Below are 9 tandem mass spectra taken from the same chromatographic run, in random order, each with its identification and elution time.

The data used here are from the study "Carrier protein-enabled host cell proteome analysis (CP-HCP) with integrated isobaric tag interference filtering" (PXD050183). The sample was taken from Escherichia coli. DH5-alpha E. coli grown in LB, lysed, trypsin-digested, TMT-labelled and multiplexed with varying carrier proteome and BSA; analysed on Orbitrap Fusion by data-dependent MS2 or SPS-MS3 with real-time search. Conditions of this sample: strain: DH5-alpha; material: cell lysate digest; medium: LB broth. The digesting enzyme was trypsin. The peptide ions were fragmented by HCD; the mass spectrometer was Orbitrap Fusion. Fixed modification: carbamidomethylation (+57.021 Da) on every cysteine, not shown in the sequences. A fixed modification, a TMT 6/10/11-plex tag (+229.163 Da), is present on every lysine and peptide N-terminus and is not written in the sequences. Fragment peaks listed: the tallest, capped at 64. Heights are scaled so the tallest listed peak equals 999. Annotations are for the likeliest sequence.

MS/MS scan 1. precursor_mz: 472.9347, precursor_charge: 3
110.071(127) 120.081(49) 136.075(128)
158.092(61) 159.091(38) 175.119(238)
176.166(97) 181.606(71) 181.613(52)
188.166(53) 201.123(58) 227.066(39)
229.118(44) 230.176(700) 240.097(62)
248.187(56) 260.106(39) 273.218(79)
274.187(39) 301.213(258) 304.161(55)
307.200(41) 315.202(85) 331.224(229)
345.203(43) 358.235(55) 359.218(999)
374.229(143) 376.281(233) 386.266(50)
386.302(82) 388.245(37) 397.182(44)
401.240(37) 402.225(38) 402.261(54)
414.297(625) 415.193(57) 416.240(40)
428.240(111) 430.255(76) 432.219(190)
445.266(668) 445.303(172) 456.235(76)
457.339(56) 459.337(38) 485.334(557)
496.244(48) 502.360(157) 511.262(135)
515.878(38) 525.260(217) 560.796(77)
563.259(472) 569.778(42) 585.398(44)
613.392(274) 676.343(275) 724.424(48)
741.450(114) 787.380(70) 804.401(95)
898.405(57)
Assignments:
y4 563.26
y5 676.34
b4 613.39
y1 175.12
y3 432.22
b5 741.45
y6 804.40
y6-NH3 787.38
y1-NH3 158.09
y3-NH3 415.19
y2 304.16
b5-NH3 724.42
What it could be:
- ALAQQLMQER, confident, 99%
RT: 19.1 min

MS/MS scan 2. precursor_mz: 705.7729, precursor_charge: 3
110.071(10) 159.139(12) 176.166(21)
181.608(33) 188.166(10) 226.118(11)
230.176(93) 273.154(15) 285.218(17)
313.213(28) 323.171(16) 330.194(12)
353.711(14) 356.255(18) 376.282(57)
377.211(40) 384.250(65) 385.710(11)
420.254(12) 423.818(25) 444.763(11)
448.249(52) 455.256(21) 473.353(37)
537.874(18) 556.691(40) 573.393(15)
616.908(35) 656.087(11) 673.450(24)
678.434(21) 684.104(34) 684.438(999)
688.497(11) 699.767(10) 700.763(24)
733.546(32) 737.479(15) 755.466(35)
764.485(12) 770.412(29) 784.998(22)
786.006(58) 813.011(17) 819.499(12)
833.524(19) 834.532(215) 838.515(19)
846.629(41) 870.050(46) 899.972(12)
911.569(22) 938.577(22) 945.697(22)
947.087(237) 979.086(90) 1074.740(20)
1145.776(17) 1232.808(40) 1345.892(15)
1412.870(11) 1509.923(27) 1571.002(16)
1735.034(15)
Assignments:
parent-CH4SO^3 684.44
y11^2 834.53
b2-CH4SO 384.25
y10^2 786.01
y1 376.28
b2 448.25
y12^2 870.05
y3 846.63
y7 1232.81
b1 377.21
y11^3 556.69
y4^2 473.35
y7^2 616.91
y2 733.55
b5 770.41
y3^2 423.82
y8^2 673.45
y4 945.70
y5 1074.74
y5^2 537.87
y6 1145.78
y10 1571.00
y6^2 573.39
y9^2 737.48
y8 1345.89
b6-CH4SO 819.50
a2 420.25
parent-H2O^3 699.77
What it could be:
- M(+15.99)APPQISAEVLKK, confident, 99%
RT: 33.2 min

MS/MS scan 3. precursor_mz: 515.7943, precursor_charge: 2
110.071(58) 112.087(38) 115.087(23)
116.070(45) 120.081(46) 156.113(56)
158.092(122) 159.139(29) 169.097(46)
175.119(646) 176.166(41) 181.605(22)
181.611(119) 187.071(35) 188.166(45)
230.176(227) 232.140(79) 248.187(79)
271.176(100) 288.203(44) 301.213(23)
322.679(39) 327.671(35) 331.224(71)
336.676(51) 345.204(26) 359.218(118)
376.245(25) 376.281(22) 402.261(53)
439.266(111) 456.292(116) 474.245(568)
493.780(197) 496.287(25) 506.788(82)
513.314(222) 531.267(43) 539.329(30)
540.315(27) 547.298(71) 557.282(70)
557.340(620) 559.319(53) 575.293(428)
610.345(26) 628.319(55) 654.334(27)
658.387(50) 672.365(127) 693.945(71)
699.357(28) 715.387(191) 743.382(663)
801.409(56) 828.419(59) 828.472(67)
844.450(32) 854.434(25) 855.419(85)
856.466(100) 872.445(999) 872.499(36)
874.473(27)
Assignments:
b5 743.38
y1 175.12
y5 557.34
b2 474.25
b3 575.29
a5 715.39
y6 672.37
y1-NH3 158.09
b1 359.22
y4 456.29
y4-NH3 439.27
b6 856.47
y2-NH3 271.18
parent-H2O^2 506.79
a3 547.30
a1 331.22
b3-H2O 557.28
a6 828.47
PA internal 169.10
y2 288.20
immonium R-NH3 112.09
y5-H2O 539.33
b4-H2O 654.33
y5-NH3 540.32
What it could be:
- EDTPAIR, fairly confident, 85%
RT: 5.1 min

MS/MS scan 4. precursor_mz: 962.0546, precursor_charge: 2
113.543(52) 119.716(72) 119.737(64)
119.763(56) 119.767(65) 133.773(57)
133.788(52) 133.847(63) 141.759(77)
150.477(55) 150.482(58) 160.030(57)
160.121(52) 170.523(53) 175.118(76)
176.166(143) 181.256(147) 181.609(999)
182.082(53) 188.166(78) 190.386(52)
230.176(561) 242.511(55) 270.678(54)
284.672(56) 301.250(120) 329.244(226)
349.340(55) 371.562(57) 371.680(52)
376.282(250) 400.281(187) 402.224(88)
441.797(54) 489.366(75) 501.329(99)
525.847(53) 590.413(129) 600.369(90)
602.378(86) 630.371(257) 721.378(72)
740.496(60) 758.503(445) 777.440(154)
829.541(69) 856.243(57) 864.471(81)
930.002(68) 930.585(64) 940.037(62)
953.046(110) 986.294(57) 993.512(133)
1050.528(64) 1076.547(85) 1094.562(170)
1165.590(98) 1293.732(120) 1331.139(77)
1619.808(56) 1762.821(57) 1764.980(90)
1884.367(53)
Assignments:
y5 758.50
b4 630.37
y1 376.28
b1 329.24
b2 400.28
b8 1094.56
b5 777.44
b7 993.51
y3 590.41
a1 301.25
y10 1293.73
parent-H2O^2 953.05
b3 501.33
b9 1165.59
a4 602.38
b8-H2O 1076.55
b6 864.47
y2 489.37
y6 829.54
y7 930.59
y5-H2O 740.50
What it could be:
- VATEFSETAPATLK, confident, 99%
RT: 38.5 min

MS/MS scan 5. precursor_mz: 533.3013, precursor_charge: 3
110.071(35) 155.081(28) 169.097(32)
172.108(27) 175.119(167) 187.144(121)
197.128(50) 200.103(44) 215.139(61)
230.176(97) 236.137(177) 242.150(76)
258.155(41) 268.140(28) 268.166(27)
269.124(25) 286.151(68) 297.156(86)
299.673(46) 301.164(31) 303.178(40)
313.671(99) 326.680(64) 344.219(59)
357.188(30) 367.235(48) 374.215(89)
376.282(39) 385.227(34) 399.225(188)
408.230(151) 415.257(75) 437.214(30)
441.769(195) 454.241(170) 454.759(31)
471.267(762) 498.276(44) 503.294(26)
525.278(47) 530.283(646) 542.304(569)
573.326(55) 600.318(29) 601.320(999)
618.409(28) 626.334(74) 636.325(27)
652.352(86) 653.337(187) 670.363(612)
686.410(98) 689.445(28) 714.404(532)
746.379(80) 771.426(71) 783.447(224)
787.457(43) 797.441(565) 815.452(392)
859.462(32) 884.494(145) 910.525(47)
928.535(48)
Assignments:
b4 601.32
y4 471.27
y6 670.36
y5 542.30
b6-H2O 797.44
b5 714.40
b6 815.45
y7 783.45
y6-NH3 653.34
y4^2 236.14
y4-NH3 454.24
y1 175.12
y8 884.49
LT-CO internal 187.14
y3 374.22
QAP internal 297.16
LQ internal 242.15
y2-NH3 286.15
LT internal 215.14
LT-H2O internal 197.13
b7 928.54
y5-NH3 525.28
b7-H2O 910.53
QA internal 200.10
y2 303.18
AP internal 169.10
y3-NH3 357.19
QA-CO internal 172.11
What it could be:
- NADALTLQAPAQR, confident, 99%
RT: 11.3 min

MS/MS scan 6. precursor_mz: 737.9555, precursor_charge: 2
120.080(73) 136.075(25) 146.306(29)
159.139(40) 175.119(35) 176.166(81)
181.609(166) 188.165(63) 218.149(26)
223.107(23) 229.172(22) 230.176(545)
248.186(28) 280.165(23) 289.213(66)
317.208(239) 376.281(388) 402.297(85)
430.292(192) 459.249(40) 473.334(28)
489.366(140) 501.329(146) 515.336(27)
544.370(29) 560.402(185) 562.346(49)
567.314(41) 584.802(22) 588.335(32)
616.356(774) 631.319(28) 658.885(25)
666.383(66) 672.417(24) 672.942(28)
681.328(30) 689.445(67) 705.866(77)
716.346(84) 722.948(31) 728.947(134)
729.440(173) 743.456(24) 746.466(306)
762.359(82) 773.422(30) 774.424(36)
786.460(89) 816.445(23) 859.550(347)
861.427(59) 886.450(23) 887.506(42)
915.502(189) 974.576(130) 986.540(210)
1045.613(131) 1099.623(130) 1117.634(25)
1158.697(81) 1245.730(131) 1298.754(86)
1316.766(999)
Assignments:
b4 616.36
y1 376.28
y6 859.55
y5 746.47
b1 317.21
b8 986.54
b2 430.29
b7 915.50
y3 560.40
b5 729.44
b3 501.33
y2 489.37
parent-H2O^2 728.95
y8 1045.61
b9 1099.62
y7 974.58
b6 786.46
a2 402.30
y9 1158.70
y4 689.45
a1 289.21
a7 887.51
a3 473.33
y4-NH3 672.42
What it could be:
- SLADIGEALK, confident, 99%
RT: 65.6 min

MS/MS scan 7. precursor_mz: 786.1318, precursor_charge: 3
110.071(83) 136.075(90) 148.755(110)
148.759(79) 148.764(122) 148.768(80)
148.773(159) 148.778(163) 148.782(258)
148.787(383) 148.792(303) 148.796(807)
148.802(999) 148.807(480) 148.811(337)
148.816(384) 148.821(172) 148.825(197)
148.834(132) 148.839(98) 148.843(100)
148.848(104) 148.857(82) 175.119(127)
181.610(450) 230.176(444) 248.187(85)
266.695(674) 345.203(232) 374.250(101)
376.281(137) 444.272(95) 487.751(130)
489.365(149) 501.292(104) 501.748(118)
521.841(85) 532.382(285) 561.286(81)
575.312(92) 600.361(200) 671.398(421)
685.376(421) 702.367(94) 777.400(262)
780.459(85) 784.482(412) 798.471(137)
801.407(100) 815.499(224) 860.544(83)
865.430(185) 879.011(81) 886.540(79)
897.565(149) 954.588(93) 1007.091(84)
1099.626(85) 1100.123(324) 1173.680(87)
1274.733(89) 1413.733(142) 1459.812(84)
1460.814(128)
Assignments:
y2^2 266.70
b5 671.40
b6 784.48
y2 532.38
b1 345.20
y5 815.50
b4 600.36
b7 897.57
y5-NH3 798.47
y12 iso1 1460.81
y1 175.12
b3 501.29
b2 444.27
b8 954.59
y10 1274.73
y9 1173.68
parent-NH3^3 780.46
y12 1459.81
y15^2 879.01
y6 886.54
What it could be:
- DVGVAIIGQTSSLAPADKR, confident, 99%
RT: 53.9 min

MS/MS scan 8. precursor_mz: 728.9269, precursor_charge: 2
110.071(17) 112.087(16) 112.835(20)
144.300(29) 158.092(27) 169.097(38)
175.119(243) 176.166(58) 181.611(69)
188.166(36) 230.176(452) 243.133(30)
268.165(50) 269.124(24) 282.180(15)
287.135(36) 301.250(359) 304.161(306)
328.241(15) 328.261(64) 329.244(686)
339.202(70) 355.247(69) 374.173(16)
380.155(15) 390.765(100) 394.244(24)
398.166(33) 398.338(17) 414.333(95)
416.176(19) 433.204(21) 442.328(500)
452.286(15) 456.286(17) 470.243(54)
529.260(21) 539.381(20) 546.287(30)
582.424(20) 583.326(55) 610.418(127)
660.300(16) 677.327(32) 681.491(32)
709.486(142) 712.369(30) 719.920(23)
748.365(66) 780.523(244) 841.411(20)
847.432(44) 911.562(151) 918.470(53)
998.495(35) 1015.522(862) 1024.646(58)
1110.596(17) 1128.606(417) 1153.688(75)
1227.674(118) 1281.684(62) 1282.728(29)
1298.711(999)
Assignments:
y9 1015.52
b1 329.24
b2 442.33
y10 1128.61
a1 301.25
y2 304.16
b6 780.52
y1 175.12
b7 911.56
b5 709.49
b4 610.42
a2 414.33
b9 1153.69
PAVA internal 339.20
y6 748.37
b8 1024.65
PAVAML internal 583.33
PAVAM internal 470.24
y8 918.47
PAV internal 268.17
y7 847.43
PA internal 169.10
y2-NH3 287.14
y9-NH3 998.50
y5 677.33
y4 546.29
LE internal 243.13
b10 1282.73
y1-NH3 158.09
parent-H2O^2 719.92
y4-NH3 529.26
y3 433.20
b3 539.38
y3-NH3 416.18
y10-H2O 1110.60
MLE internal 374.17
immonium R-NH3 112.09
y5-NH3 660.30
LPA internal 282.18
What it could be:
- VLPAVAMLEER, confident, 99%
RT: 86.4 min

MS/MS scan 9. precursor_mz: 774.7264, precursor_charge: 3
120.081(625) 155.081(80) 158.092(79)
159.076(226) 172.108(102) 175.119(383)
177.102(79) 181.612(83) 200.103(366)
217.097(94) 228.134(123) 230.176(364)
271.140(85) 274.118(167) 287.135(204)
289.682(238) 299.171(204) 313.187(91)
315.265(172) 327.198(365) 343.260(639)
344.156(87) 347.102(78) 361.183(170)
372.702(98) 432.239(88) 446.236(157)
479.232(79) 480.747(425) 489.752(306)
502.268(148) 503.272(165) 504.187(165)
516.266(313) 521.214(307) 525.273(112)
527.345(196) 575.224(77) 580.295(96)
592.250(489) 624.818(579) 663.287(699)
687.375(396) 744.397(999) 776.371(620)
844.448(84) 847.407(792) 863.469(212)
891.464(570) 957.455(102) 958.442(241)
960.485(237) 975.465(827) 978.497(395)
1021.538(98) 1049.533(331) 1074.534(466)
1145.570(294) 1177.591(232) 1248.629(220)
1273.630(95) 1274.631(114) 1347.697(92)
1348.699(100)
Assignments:
b5 744.40
y9 975.47
y8 847.41
y6 663.29
b1 343.26
immonium F 120.08
y7 776.37
b6 891.46
y5 592.25
y10 1074.53
b4 687.38
b7 978.50
y1 175.12
AQ internal 200.10
b8 1049.53
y4 521.21
y11 1145.57
y9-NH3 958.44
b7-H2O 960.49
b9 1177.59
SA internal 159.08
b10 1248.63
a6 863.47
QAV internal 299.17
y2-NH3 287.14
b3 527.35
a1 315.27
y3 361.18
y4-NH3 504.19
VQ internal 228.13
y12 iso1 1274.63
AQ-CO internal 172.11
y9-H2O 957.46
b11 iso1 1348.70
a8 1021.54
y12 1273.63
b11 1347.70
QAL internal 313.19
y3-NH3 344.16
AQA internal 271.14
y1-NH3 158.09
y9-H2O^2 479.23
CGE internal 347.10
y5-NH3 575.22
What it could be:
- LPSCGFSAQAVQALAACGER, confident, 99%
RT: 85.4 min